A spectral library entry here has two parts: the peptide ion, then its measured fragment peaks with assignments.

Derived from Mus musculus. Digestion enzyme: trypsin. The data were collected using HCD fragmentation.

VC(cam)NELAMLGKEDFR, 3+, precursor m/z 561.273
102.055 [48] [imm(E)];
104.053 [118] [imm(M)];
116.016 [36];
117.102 [511];
120.081 [41] [imm(F)];
129.102 [116];
133.043 [271] [imm(C(cam))];
143.118 [130];
175.119 [155] [y1];
184.072 [51];
186.124 [62] [int GK];
203.085 [41] [int AM];
215.139 [79] [int EL-CO];
216.098 [91] [int NE-CO];
217.137 [35];
226.082 [59] [int NE-H2O];
230.059 [80];
232.112 [180] [a2];
243.080 [130];
243.134 [50] [int EL];
244.093 [317] [int NE];
258.054 [57];
260.107 [256] [b2];
275.081 [212] [int C(cam)N];
314.171 [42] [int ELA];
316.170 [42] [int LAM];
322.188 [999] [y2];
357.177 [199] [int NEL];
376.190 [50] [y6²⁺];
387.097 [71];
404.124 [291] [int C(cam)NE];
411.188 [45];
428.214 [135] [int NELA];
432.732 [75] [y7²⁺];
437.214 [72] [y3];
472.187 [50];
498.254 [71] [y8²⁺];
503.192 [35] [b4];
517.208 [88] [int C(cam)NEL];
522.576 [35];
533.772 [121] [y9²⁺];
559.256 [38];
566.257 [152] [y4];
571.219 [40];
588.245 [64];
590.314 [133] [y10²⁺];
645.829 [47] [y11-H2O²⁺];
654.835 [75] [y11²⁺];
674.319 [43];
694.352 [116] [y5];
703.344 [38] [y12-NH3²⁺];
711.857 [164] [y12²⁺];
745.356 [40];
751.374 [690] [y6];
783.361 [64] [y13-NH3²⁺];
791.872 [175] [y13²⁺];
858.438 [45];
864.458 [475] [y7];
995.499 [451] [y8];
1066.536 [597] [y9];
1101.523 [47];
1179.619 [184] [y10];
1261.557 [68];
1308.663 [64] [y11]
Probability: 99%

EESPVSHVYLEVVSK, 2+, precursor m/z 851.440
102.055 [118] [a1];
110.071 [86] [imm(H)];
120.081 [75];
129.102 [365] [y1-H2O];
130.086 [157] [y1-NH3];
136.076 [76] [imm(Y)];
147.113 [320] [y1];
169.134 [144] [int PV-CO];
185.092 [58] [int SP];
197.129 [72] [int PV];
216.134 [183] [y2-H2O];
225.098 [62] [int SH];
231.098 [143] [a2];
234.145 [999] [y2];
241.082 [123] [b2-H2O];
259.093 [185] [b2];
284.161 [108] [int SPV];
324.167 [61] [int VSH];
328.114 [120] [b3-H2O];
333.214 [338] [y3];
346.125 [77] [b3];
432.282 [155] [y4];
505.266 [67] [int VYLE];
520.288 [59] [int PVSHV];
537.304 [68] [y9²⁺];
561.325 [98] [y5];
580.820 [114] [y10²⁺];
635.802 [95] [b11²⁺];
674.410 [87] [y6];
678.881 [352] [y12²⁺];
679.382 [368] [y12²⁺ isotope];
722.397 [260] [y13²⁺];
729.358 [66];
741.393 [55];
748.327 [118] [b7-H2O];
766.338 [148] [b7];
828.426 [94];
837.411 [54] [a8];
837.473 [295] [y7];
842.434 [212] [precursor-H2O²⁺];
842.936 [271] [precursor-H2O²⁺ isotope];
847.396 [115] [b8-H2O];
865.406 [214] [b8];
925.480 [108];
927.494 [87];
936.541 [187] [y8];
1010.459 [128] [b9-H2O];
1012.516 [81];
1024.548 [76];
1028.469 [151] [b9];
1073.600 [179] [y9];
1111.578 [57];
1123.529 [73];
1141.553 [161] [b10];
1160.632 [284] [y10];
1210.650 [63];
1252.586 [148] [b11-H2O];
1259.701 [59] [y11];
1270.597 [371] [b11];
1351.655 [100] [b12-H2O];
1356.754 [119] [y12];
1369.665 [242] [b12];
1468.735 [96] [b13];
1469.738 [106] [b13 isotope]
Probability: 99%

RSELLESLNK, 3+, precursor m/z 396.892
102.055 [255] [imm(E)];
110.072 [55];
120.081 [320];
129.103 [292] [y1-H2O];
130.050 [20];
130.087 [65] [y1-NH3];
147.113 [118] [y1];
158.061 [25];
162.092 [21];
173.129 [85] [int SL-CO];
175.087 [88];
175.119 [63];
199.072 [48] [int SE-H2O];
201.124 [46] [int SL];
204.081 [19];
207.113 [59];
209.093 [31];
215.140 [30] [int EL-CO];
217.083 [37] [int SE];
226.119 [132];
228.135 [35] [int LN];
232.076 [20];
235.108 [75];
243.135 [37] [int EL];
243.146 [44] [y2-H2O];
244.130 [112] [y2-NH3];
244.141 [36] [b2];
261.157 [350] [y2];
266.150 [31];
277.657 [25];
304.162 [28];
312.156 [61] [int SEL-H2O];
330.167 [24] [int SEL];
339.204 [19];
345.189 [100] [a3];
356.158 [30] [b3-NH3];
357.214 [20] [y3-NH3];
373.184 [791] [b3];
374.241 [85] [y3];
381.178 [19];
390.524 [18];
403.231 [34];
417.247 [31];
440.263 [17];
441.246 [17];
444.210 [17] [int ESLN];
458.274 [327] [a4];
461.273 [269] [y4];
463.750 [19];
468.259 [47] [b4-H2O];
486.269 [999] [b4];
554.300 [17];
559.321 [127];
571.358 [154] [a5];
572.305 [167] [y5-H2O];
590.316 [291] [y5];
599.353 [249] [b5];
641.337 [33];
646.354 [158];
656.338 [18];
700.400 [20] [a6];
703.399 [64] [y6];
728.396 [31] [b6];
754.422 [18]
Probability: 99%

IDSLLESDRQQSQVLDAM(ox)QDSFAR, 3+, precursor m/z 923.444
101.071 [219] [imm(Q)];
138.055 [133];
173.128 [175];
175.119 [239] [y1];
183.113 [123];
201.123 [425] [a2];
216.098 [210] [int QS];
229.118 [698] [b2];
246.156 [132] [y2];
298.139 [716];
316.150 [999] [b3];
383.229 [280];
401.239 [255] [a4];
411.223 [368] [b4-H2O];
429.234 [515] [b4];
480.256 [537] [y4];
542.318 [128] [b5];
558.276 [124];
595.283 [273] [y5];
643.322 [116] [b11²⁺];
677.834 [125] [b12-H2O²⁺];
686.841 [146] [b12²⁺];
696.374 [148];
696.874 [153];
697.376 [180];
723.341 [416] [y6];
741.869 [175] [b13-H2O²⁺];
742.374 [201] [b13-H2O²⁺ isotope];
750.869 [173] [b13²⁺];
806.379 [173] [y14²⁺];
830.372 [123];
870.376 [324] [y7];
877.416 [448] [y8-CH4SO];
901.946 [172];
916.454 [166] [y16-CH4SO²⁺];
941.412 [655] [y8];
948.454 [127] [y16²⁺];
959.417 [163];
992.442 [610] [y9-CH4SO];
1017.485 [284] [y18-CH4SO²⁺];
1049.483 [386] [y18²⁺];
1056.440 [899] [y9];
1073.500 [171];
1082.006 [475] [y19-CH4SO²⁺];
1104.998 [118] [y19-H2O²⁺];
1105.525 [594] [y10-CH4SO];
1105.997 [155];
1114.004 [562] [y19²⁺];
1138.547 [481] [y20-CH4SO²⁺];
1157.572 [187] [b10];
1162.039 [116] [y20-NH3²⁺];
1169.524 [754] [y10];
1170.538 [818] [y20²⁺];
1204.597 [201] [y11-CH4SO];
1238.607 [171];
1239.107 [303];
1268.593 [245] [y11];
1285.640 [200] [b11];
1286.622 [169];
1296.119 [141] [y23-CH4SO²⁺];
1328.117 [151] [y23²⁺];
1372.671 [176] [b12];
1500.729 [165] [b13];
1599.797 [179] [b14]
Probability: 99%